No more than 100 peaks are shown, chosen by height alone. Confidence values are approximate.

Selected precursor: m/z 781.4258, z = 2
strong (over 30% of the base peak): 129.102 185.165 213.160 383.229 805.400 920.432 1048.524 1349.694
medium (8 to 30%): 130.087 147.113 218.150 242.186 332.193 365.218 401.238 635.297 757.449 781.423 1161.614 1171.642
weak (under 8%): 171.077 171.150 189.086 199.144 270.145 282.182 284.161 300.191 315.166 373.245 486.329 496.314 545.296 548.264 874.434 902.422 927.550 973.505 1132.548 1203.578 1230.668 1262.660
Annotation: 147.113 -> y_1+ +K, 218.150 -> y_2+ +A, 332.193 -> y_3+ +N, 548.264 -> y_5+ +SE, 635.297 -> y_6+ +S, 805.400 -> y_8+ +GI, 920.432 -> y_9+ +D, 1048.524 -> y_10+ +K, 1161.614 -> y_11+ +L, 1262.660 -> y_12+ +T, 1349.694 -> y_13+ +S, 213.160 -> b_2+ +IV, 300.191 -> b_3+ +S, 401.238 -> b_4+ +T, 757.449 -> b_7+ +LKD, 927.550 -> b_9+ +GI, 1230.668 -> b_12+ +SSE, 129.102 -> y_1-H2O+, 130.087 -> y_1-NH3+, 315.166 -> y_3-NH3+, 902.422 -> y_9-H2O+, 282.182 -> b_3-H2O+, 383.229 -> b_4-H2O+, 496.314 -> b_5-H2O+, 185.165 -> a_2+, 373.245 -> a_4+, 781.423 -> p++, 171.077 -> ST-H2O internal, 189.086 -> ST internal, 242.186 -> LK internal
Candidate sequences:
  IVSTLKDGISSENAK, tentative, 50%
  IVSTIKDGISSENAK, tentative, 50%
Neutral mass: 1560.837 Da

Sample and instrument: The sample material stems from Microbacterium sp. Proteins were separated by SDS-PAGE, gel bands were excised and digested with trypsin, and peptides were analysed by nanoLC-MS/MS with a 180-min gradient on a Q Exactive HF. Sample details: strain: HG3. The peptides come from proteins digested with trypsin. Data acquired on Q Exactive HF.